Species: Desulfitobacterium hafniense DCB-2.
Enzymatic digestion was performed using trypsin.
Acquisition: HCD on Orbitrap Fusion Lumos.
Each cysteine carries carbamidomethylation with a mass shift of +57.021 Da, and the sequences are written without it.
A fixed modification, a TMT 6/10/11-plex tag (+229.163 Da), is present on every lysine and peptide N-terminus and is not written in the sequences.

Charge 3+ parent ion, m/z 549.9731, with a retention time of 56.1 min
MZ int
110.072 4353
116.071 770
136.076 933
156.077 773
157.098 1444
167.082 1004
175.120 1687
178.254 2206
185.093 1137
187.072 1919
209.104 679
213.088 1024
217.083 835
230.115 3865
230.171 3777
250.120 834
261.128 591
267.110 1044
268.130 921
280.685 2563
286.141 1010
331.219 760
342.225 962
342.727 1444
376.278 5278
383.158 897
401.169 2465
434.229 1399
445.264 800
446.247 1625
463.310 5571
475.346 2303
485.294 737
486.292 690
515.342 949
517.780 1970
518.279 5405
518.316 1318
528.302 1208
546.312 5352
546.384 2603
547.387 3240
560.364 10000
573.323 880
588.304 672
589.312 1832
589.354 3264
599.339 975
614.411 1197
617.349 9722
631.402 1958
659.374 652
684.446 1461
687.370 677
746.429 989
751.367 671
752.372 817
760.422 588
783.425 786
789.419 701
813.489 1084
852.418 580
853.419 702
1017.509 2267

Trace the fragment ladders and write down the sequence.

Neutral precursor mass: 1646.897 Da, from m/z 549.9731 at charge 3+.

y series read C-terminus first; origin at water plus a proton (19.018):
y1 376.278: +357.260 = K(+229.16)
y2 463.310: +87.032 = S
y3 560.364: +97.054 = P
y4 631.402: +71.038 = A
y5 746.429: +115.027 = D
MH+ exceeds the last y ion by 901.48, corresponding to an unread stretch

b ladder (N-terminus first), start = proton (1.007):
b1 331.219: +330.212 = T with the terminal +229.16
b? 445.264: +114.045 = perhaps N, or G + G
b? 546.312: +101.048 = T
b? 617.349: +71.037 = A
b? 1017.509: +400.160 = an unread stretch

Across the two ladders, b 617.349 to the complement of y 746.429: 285.13 = tentatively E + R, or V + W, order unknown

So far the sequence reads T[114.045]TA[285.13]DAPSK, with masses in place of the unread parts.

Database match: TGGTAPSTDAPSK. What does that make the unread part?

GG weighs 114.043, for the gap of 114.045.
PST weighs 285.132, for the gap of 285.13.
Total: 1646.888 Da calculated, 1646.897 Da from the precursor.

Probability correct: 99%
Fragment assignments:
  376.278 y1
  463.310 y2
  560.364 y3
  280.685 y3^2
  631.402 y4
  746.429 y5
  331.219 b1
  445.264 b3
  546.312 b4
  617.349 b5
  1017.509 b9
  528.302 b4-H2O
  599.339 b5-H2O
  783.425 b7-H2O
  518.316 a4
  589.354 a5
  230.115 int GTA
  268.130 int PST-H2O
  286.141 int PST
  401.169 int PSTD
  230.171 tag ion